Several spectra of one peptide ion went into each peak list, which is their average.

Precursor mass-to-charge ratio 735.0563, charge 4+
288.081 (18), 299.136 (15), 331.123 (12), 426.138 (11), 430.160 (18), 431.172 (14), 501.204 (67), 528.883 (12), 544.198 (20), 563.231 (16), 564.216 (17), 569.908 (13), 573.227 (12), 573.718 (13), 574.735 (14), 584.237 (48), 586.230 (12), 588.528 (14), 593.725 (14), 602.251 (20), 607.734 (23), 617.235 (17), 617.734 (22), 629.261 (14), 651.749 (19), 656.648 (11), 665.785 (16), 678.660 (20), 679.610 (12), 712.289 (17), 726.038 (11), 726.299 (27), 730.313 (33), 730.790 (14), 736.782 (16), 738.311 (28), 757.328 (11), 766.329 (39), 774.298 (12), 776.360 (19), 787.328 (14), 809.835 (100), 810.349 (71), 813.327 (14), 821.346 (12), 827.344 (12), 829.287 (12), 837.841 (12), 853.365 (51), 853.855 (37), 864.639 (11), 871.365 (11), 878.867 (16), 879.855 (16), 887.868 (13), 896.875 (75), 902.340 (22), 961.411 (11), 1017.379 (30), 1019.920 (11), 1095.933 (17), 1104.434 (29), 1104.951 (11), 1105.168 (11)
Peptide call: PSGGMATQGDDQSSSGGSGSSGEHGKEEGEK
Chance of being right: 90%
Close rivals: none
Monoisotopic mass: 2936.1962 Da | Intensity explained: 60% | Backbone bonds with an ion: 14 of 30 | Order not fixed by the main ion series: P1-G4, G16-S18, G19-H24, G25-K31
Ions assigned:
mz,ion
776.360,y7
665.785,y13^2
766.329,y16^2
809.835,y17^2
853.365,y18^2
896.875,y19^2
1104.434,y23^2
299.136,b4
430.160,b5
501.204,b6
602.251,b7
730.313,b8
787.328,b9
902.340,b10
1017.379,b11
573.227,y5-18
757.328,y16-18^2
887.868,y19-18^2
1095.933,y23-17^2
584.237,b7-18
712.289,b8-18
730.790,precursor-17^4
288.081,internal GDD
331.123,internal DQS
810.349,y17^2 isotope
853.855,y18^2 isotope
1104.951,y23^2 isotope

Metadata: The sample is from Zea mays. The peptide ions were fragmented by CID.